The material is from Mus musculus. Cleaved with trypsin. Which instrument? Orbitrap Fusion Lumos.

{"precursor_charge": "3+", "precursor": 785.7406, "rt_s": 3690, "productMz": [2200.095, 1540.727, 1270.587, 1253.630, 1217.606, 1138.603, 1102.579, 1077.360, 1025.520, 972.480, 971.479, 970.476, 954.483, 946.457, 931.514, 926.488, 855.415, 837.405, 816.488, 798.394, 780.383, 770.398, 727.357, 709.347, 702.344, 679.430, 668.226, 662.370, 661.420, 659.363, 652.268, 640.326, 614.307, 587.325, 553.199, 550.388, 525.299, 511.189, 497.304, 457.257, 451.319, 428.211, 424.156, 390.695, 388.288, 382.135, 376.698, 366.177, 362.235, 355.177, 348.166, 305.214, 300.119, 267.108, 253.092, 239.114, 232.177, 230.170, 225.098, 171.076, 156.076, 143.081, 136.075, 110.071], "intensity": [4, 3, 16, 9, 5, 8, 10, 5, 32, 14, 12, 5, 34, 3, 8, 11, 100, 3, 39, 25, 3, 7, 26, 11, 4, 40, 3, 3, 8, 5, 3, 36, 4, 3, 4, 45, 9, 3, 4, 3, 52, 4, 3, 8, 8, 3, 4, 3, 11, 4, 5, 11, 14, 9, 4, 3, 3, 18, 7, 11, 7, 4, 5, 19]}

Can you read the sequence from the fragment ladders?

With a charge of 3+, the precursor at m/z 785.7406 amounts to 2354.200 Da as a neutral molecule.

y ladder (C-terminus first), start = water + proton (19.018):
y1 451.319: +432.301 = K(+304.21)
y2 550.388: +99.069 = V
y3 679.430: +129.042 = E
y4 816.488: +137.058 = H
y5 931.514: +115.026 = perhaps D
y7 1102.579: +171.065 = a gap that fits G + N (order open)
y8 1217.606: +115.027 = D
MH+ - last y ion: 1137.60 = an unassigned stretch

Stepping through the b ions from the N-terminus, beginning from a proton (1.007):
b1 362.235: +361.228 = G with the terminal +304.21
b2 525.299: +163.064 = Y
b3 640.326: +115.027 = D
b4 727.357: +87.031 = S
b5 798.394: +71.037 = A
b6 855.415: +57.021 = G
b7 954.483: +99.068 = V
b8 1025.520: +71.037 = A
b9 1138.603: +113.083 = L/I
b10 1253.630: +115.027 = D

The steps fix [TMTpro]-GYDSAGVALD<171.065><115.026>HEVK[TMTpro], where a mass stands for residues that they leave open. I and L are not distinguished.

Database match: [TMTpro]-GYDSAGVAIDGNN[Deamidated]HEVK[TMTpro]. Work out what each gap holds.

GN accounts for the 171.065 gap (calc. 171.064).
N[Deamidated] accounts for the 115.026 gap (calc. 115.027).
Whole peptide: calculated 2354.200 Da, measured 2354.200.

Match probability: 0.98
Marked peaks:
110.071: H immonium
136.075: Y immonium
225.098: int. N[Deamidated]H-CO
239.114: int. HE-CO
253.092: int. N[Deamidated]H
267.108: int. HE
305.214: whole tag
348.166: int. HEV-H2O
362.235: b(1)
366.177: int. HEV
382.135: int. N[Deamidated]HE
424.156: int. GNN[Deamidated]H
451.319: y(1)
457.257: y(5)-H2O 2+
497.304: a(2)
525.299: b(2)
550.388: y(2)
640.326: b(3)
661.420: y(3)-H2O
679.430: y(3)
709.347: b(4)-H2O
727.357: b(4)
770.398: a(5)
780.383: b(5)-H2O
798.394: b(5)
816.488: y(4)
837.405: b(6)-H2O
855.415: b(6)
926.488: a(7)
931.514: y(5)
954.483: b(7)
1025.520: b(8)
1102.579: y(7)
1138.603: b(9)
1217.606: y(8)
1253.630: b(10)